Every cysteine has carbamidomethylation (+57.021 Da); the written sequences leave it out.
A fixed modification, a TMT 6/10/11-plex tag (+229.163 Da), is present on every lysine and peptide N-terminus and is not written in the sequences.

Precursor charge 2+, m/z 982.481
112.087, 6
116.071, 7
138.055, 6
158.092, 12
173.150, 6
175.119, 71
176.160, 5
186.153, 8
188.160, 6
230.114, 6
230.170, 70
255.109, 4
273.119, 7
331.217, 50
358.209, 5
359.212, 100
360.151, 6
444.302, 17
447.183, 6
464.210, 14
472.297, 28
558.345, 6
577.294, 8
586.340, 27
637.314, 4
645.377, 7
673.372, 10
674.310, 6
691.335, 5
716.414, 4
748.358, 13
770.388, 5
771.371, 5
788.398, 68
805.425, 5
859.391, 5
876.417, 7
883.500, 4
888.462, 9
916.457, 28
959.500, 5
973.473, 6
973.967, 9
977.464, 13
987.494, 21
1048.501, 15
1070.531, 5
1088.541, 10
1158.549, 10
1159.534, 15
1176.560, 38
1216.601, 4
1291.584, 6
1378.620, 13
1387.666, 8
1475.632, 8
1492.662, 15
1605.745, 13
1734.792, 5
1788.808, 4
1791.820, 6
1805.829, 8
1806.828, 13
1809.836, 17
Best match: EINSDQATQGNISSDR, near certain
Chemical formula: C75[13C]4H131N24[15N]O33
Monoisotopic mass: 1962.9446 Da
Share of listed intensity explained: 87%
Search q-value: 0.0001
Protein: Sister chromatid cohesion protein PDS5 homolog A (PDS5A, Q29RF7)
Location: 1220-1235
Organism: Homo sapiens
Order not shown by the fragments: S13-D15
Peak assignments:
b1: 359.21
y1: 175.12
intact tag: 230.17
b5: 788.40
a1: 331.22
y11: 1176.56
b6: 916.46
b2: 472.30
b3: 586.34
b7: 987.49
a2: 444.30
y11-NH3: 1159.53
y10: 1048.50
y14: 1492.66
y4: 464.21
y7: 748.36
y15: 1605.75
y13: 1378.62
y9: 977.46
y1-NH3: 158.09
y11-H2O: 1158.55
b4: 673.37
b8: 1088.54
a6: 888.46
precursor-NH3(2+): 973.97
y14-NH3: 1475.63
b11: 1387.67
y5: 577.29
y8: 876.42
a4: 645.38
y2-NH3: 273.12
precursor-H2O(2+): 973.47
y12: 1291.58
internal-TQ: 230.11
Imm-R-NH3: 112.09
y6-NH3: 674.31
a3: 558.35
y4-NH3: 447.18
y3-NH3: 360.15
b5-NH3: 771.37
a7: 959.50
b8-H2O: 1070.53
y8-NH3: 859.39
y6: 691.34
b5-H2O: 770.39
b9: 1216.60

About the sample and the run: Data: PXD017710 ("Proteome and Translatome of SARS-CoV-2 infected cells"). The sample comes from Homo sapiens. The sample: run type: fraction series; material: cells; fraction: 1. Proteolytic enzyme: trypsin. Setup: Q Exactive HF, HCD.